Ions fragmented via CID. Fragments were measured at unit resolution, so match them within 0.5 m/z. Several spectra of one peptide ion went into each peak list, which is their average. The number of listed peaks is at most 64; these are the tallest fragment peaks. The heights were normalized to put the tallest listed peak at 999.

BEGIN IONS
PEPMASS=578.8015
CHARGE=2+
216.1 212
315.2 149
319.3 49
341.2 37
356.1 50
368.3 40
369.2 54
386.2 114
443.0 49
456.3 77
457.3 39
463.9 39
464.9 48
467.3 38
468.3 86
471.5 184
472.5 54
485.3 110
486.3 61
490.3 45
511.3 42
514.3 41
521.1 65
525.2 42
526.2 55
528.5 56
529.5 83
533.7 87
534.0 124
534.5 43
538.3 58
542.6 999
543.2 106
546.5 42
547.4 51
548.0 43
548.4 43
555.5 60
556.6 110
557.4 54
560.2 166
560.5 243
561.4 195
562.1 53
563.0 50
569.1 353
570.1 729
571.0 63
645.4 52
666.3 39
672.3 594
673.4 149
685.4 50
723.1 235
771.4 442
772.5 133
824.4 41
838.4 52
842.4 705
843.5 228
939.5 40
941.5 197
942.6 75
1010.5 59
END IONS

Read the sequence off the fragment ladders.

The precursor is at m/z 578.8015, its charge is 2+, and its neutral mass is 1155.588 Da.

For the y series, read from the C-terminus and start from water plus a proton (19.018):
y? 319.3: +300.3 = a gap that may be H + Y, or N + W (this step gives no order)
y? 456.3: +137.0 = H
y? 672.3: +216.0 = a gap that may be C + L/I, or D + T, or E + S (this step gives no order)
y? 771.4: +99.1 = V
y? 842.4: +71.0 = A
y? 941.5: +99.1 = V
Subtract the last y ion from the whole peptide (MH+): 215.1 = a gap that may be K/Q + S, or N + T (this step gives no order)

Here is the b series, read from the N-terminus and starting from a proton (1.007):
b2 216.1: +215.1 = a gap that may be K/Q + S, or N + T (this step gives no order)
b3 315.2: +99.1 = V
b4 386.2: +71.0 = A
b5 485.3: +99.1 = V
b? 838.4: +353.1 = unidentified residues
b? 939.5: +101.1 = T
b? 1010.5: +71.0 = A
Remaining mass between the last b ion and MH+ - H2O: 128.1 = K/Q

So far the sequence reads <gap 215.1>VAV<gap 216.0>HTA(K/Q), with masses in place of the unread parts.

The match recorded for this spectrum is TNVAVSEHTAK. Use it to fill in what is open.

215.1 Da is TN, whose residues add up to 215.091.
216.0 Da is SE, whose residues add up to 216.075.
Whole peptide: calculated 1155.588 Da, measured 1155.588.

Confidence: 99%
Peak annotations:
* 216.1 = b(2)
* 315.2 = b(3)
* 319.3 = y(3)
* 368.3 = b(4)-H2O
* 369.2 = b(4)-NH3
* 386.2 = b(4)
* 456.3 = y(4)
* 467.3 = b(5)-H2O
* 468.3 = b(5)-NH3
* 471.5 = y(9)++
* 485.3 = b(5)
* 570.1 = p-H2O++
* 672.3 = y(6)
* 673.4 = y(6) iso1
* 771.4 = y(7)
* 772.5 = y(7) iso1
* 824.4 = y(8)-H2O
* 838.4 = b(8)
* 842.4 = y(8)
* 843.5 = y(8) iso1
* 939.5 = b(9)
* 941.5 = y(9)
* 942.6 = y(9) iso1
* 1010.5 = b(10)